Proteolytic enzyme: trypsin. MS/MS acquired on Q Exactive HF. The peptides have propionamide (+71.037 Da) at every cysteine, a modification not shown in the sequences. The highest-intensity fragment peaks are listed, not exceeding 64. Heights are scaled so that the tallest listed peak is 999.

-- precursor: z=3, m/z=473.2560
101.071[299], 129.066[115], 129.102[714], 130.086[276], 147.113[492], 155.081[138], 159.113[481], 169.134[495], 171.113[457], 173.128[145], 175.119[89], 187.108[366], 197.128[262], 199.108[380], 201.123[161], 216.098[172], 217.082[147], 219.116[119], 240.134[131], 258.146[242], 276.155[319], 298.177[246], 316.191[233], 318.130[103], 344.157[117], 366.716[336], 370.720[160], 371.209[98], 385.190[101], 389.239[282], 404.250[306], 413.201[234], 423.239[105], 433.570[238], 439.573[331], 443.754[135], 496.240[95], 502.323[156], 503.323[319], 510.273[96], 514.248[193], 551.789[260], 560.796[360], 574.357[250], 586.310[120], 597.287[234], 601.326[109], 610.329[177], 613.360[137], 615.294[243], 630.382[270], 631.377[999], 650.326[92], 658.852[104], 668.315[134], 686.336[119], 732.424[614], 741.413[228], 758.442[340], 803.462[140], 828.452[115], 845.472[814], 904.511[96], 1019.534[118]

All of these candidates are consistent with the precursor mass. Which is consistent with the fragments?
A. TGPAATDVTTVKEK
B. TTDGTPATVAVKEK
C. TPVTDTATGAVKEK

C, that is, TPVTDTATGAVKEK. b and y ions with a match: 5 for A, 7 for B and 21 for C.

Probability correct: 99%
Explained peaks: 101.071 internal-GA-CO; 129.066 internal-GA; 129.102 y1-H2O; 130.086 y1-NH3; 147.113 y1; 169.134 internal-PV-CO; 171.113 a2; 173.128 internal-VT-CO; 197.128 internal-PV; 199.108 b2; 201.123 internal-VT; 217.082 internal-TD; 258.146 y2-H2O; 276.155 y2; 298.177 b3; 316.191 y6++; 318.130 internal-TDT; 366.716 y7++; 404.250 y3; 413.201 internal-PVTD; 439.573 y13+++; 443.754 y9-H2O++; 496.240 b5-H2O; 503.323 y4; 510.273 y10++; 514.248 b5; 551.789 y11-H2O++; 560.796 y11++; 574.357 y5; 597.287 b6-H2O; 601.326 y12-H2O++; 610.329 y12++; 613.360 y6-H2O; 615.294 b6; 631.377 y6; 658.852 y13++; 686.336 b7; 732.424 y7; 803.462 y8; 904.511 y9; 1019.534 y10
Probable co-eluting peptide: VSQQILEK [z=2] - 187.108 b2; 389.239 y3; 502.323 y4; 630.382 y5; 758.442 y6; 845.472 y7